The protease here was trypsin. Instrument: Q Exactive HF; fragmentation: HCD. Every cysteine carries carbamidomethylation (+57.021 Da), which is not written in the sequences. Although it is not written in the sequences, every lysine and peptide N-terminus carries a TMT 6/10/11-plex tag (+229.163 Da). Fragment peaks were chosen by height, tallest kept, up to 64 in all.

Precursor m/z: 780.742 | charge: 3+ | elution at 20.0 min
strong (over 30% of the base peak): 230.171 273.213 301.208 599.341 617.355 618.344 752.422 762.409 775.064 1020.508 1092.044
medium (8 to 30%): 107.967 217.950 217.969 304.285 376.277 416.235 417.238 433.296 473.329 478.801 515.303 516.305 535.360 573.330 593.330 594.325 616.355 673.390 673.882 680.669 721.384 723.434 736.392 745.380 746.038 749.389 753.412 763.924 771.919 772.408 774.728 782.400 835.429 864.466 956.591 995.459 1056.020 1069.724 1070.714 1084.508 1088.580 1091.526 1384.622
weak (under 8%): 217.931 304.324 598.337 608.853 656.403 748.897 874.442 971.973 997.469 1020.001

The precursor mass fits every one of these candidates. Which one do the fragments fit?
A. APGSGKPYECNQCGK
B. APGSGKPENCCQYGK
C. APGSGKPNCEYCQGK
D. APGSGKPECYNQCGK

The answer is A, APGSGKPYECNQCGK. In terms of matched b and y ions, the counts are 16 for A, 9 for B, 10 for C and 13 for D.

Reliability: 0.99
Peak labels: 230.171 whole tag, 273.213 a1, 301.208 b1, 376.277 y1, 433.296 y2, 478.801 b6++, 593.330 y3, 599.341 b5, 608.853 b8++, 673.390 b9++, 680.669 y14+++, 721.384 y4, 774.728 prec-H2O+++, 775.064 prec-NH3+++, 835.429 y5, 874.442 b12++, 956.591 b6, 971.973 y13++, 995.459 y6, 1020.508 y14++, 1384.622 y9